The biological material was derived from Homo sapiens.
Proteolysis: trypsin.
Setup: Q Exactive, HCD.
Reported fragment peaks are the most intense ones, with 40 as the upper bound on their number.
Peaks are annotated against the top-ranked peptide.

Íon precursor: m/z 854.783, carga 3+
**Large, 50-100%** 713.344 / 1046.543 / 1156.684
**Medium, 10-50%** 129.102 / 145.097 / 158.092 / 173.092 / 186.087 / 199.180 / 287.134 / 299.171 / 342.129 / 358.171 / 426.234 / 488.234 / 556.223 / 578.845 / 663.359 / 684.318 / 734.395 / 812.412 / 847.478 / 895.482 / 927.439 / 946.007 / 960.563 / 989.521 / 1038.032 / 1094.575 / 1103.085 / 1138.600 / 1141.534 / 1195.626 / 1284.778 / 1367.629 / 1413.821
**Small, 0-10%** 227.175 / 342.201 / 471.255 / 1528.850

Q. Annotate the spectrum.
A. y(5) (663.359), y(6) +A (734.395), y(7) +I (847.478), y(8) +I (960.563), y(10) +PV (1156.684), y(10)(2+) (578.845), y(11) +K (1284.778), y(12) +E (1413.821), y(13) +D (1528.850), y(15)(2+) +NF (895.482), y(16)(2+) +T (946.007), y(17)(2+) +S (989.521), y(18)(2+) +N (1046.543), y(19)(2+) +L (1103.085), y(20)(2+) +A (1138.600), y(21)(2+) +N (1195.626), b(2) +TA (173.092), b(3) +N (287.134), b(4) +A (358.171), b(5) +L (471.255), y(1)-H2O (129.102), y(18)-NH3(2+) (1038.032), y(19)-NH3(2+) (1094.575), a(2) (145.097), int(AN-CO) (158.092), int(AN) (186.087), int(II-CO) (199.180), int(II) (227.175), int(NAL) (299.171)

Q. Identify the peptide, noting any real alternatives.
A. TANALNSTNFDEKPVIIASC[Carbamidomethyl]LRK
Certainty: 0.99